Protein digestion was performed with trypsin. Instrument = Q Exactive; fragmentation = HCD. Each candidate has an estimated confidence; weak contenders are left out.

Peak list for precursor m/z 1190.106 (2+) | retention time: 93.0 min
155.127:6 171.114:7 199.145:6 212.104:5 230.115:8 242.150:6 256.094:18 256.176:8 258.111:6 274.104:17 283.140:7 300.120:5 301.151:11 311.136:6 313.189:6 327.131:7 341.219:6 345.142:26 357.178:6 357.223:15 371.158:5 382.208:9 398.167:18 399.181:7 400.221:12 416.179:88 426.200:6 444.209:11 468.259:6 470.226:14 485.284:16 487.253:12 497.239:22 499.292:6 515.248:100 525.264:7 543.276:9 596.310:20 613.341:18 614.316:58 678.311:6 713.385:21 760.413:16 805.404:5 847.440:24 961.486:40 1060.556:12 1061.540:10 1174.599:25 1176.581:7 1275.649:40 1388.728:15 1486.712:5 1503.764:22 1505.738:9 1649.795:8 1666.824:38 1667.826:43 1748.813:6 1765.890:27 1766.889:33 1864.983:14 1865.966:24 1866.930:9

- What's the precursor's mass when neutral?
  From (m/z − 1.00728) × 2 we get 2378.197 Da.

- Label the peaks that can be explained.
  155.13 (y1), 256.18 (y2), 357.22 (y3), 485.28 (y4), 613.34 (y5), 760.41 (y6), 847.44 (y7), 961.49 (y8), 1060.56 (y9), 1174.60 (y10), 1275.65 (y11), 1388.73 (y12), 1503.76 (y13), 1666.82 (y14), 1765.89 (y15), 274.10 (b3), 345.14 (b4), 416.18 (b5), 515.25 (b6), 614.32 (b7), 713.39 (b8), 468.26 (y4-NH3), 1649.80 (y14-NH3), 256.09 (b3-H2O), 327.13 (b4-H2O), 398.17 (b5-H2O), 497.24 (b6-H2O), 596.31 (b7-H2O), 487.25 (a6), 171.11 (internal AV), 199.15 (internal VV), 212.10 (internal QT-H2O), 230.12 (internal QT), 242.15 (internal AAV), 283.14 (internal VNS-H2O), 301.15 (internal VNS), 313.19 (internal AAAV), 341.22 (internal AAVV), 444.21 (internal DITN), 1667.83 (y14 M+1), 1766.89 (y15 M+1)

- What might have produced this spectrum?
  DSAAAVVVYDITNVNSFQQTTK(+8) (99%)